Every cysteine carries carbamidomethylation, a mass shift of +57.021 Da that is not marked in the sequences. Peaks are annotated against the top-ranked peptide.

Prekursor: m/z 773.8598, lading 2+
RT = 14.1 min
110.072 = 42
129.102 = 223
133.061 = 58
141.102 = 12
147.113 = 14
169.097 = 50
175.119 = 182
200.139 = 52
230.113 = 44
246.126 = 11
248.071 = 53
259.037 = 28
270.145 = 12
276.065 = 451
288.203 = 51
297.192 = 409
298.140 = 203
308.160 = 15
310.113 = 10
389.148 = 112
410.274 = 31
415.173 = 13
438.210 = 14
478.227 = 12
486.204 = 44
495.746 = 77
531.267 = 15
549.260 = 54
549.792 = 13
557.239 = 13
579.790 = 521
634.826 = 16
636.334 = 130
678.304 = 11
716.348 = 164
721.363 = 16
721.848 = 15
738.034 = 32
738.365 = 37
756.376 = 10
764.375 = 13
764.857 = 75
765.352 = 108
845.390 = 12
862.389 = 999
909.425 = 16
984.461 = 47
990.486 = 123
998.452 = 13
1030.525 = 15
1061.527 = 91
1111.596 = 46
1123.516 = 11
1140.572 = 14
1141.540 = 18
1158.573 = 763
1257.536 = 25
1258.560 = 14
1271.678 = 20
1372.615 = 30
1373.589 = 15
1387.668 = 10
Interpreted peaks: [(175.12, "y1 +R"), (478.23, "y4 +TSD"), (549.26, "y5 +A"), (678.30, "y6 +E"), (862.39, "y8 +PS"), (990.49, "y9 +K"), (495.75, "y9++"), (1061.53, "y10 +A"), (531.27, "y10++"), (1158.57, "y11 +P"), (579.79, "y11++"), (636.33, "y12++ +L"), (716.35, "y13++ +C"), (276.07, "b2 +DC"), (389.15, "b3 +L"), (486.20, "b4 +P"), (557.24, "b5 +A"), (998.45, "b9"), (1372.62, "b13"), (1140.57, "y11-H2O"), (1141.54, "y11-NH3"), (764.38, "b7-H2O"), (248.07, "a2"), (764.86, "precursor-H2O++"), (141.10, "int PA-CO"), (169.10, "int PA"), (200.14, "int AK"), (297.19, "int PAK"), (410.27, "int LPAK")]
Candidate peptides:
#1 DCLPAKPSEATSDR - almost certain, 99%
Calculated monoisotopic mass: 1545.7093 Da
Intensity explained: 79%
Taxon: Homo sapiens
Precursor neutral mass: 1545.705 Da

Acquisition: The sample was sourced from Homo sapiens. Experimental condition: run type: fraction series; strain: Hep3B; material: cells; health: hepatocellular carcinoma; method: Q Exactive, data-dependent LC-MS/MS; fraction: fraction 18. Spectra were acquired by HCD fragmentation.